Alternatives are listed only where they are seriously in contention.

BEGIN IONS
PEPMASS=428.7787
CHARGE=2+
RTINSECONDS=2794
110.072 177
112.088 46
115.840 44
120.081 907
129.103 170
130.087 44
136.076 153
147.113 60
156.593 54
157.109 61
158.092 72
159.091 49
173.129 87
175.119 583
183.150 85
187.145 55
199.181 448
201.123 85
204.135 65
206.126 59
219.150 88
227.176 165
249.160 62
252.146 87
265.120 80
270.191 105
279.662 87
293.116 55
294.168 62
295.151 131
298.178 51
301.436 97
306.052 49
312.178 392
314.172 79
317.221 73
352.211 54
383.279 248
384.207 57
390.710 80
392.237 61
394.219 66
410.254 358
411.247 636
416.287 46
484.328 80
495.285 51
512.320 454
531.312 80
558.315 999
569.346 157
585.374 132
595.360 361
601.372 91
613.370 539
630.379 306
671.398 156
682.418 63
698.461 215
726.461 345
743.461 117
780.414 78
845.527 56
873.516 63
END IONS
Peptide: LLVDVIGK (0.90)
Elemental formula: C40H73N9O11
Calculated mass: 855.5430 Da
Share of listed intensity explained: 14%
Bonds covered: 7 of 7
Species: Danio rerio
Order not shown by the fragments: none
Ion assignments:
mz,ion
199.181,a2
630.379,y6
129.103,y1-H2O
227.176,b2
743.461,y7
531.312,y5
317.221,y3
204.135,y2
147.113,y1
416.287,y4
130.087,y1-NH3

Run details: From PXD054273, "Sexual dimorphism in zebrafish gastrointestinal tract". Sample species: Danio rerio. Sample conditions: material: gastrointestinal tract. The protease used was trypsin. The instrument in this experiment was Q Exactive HF; ions were fragmented by HCD.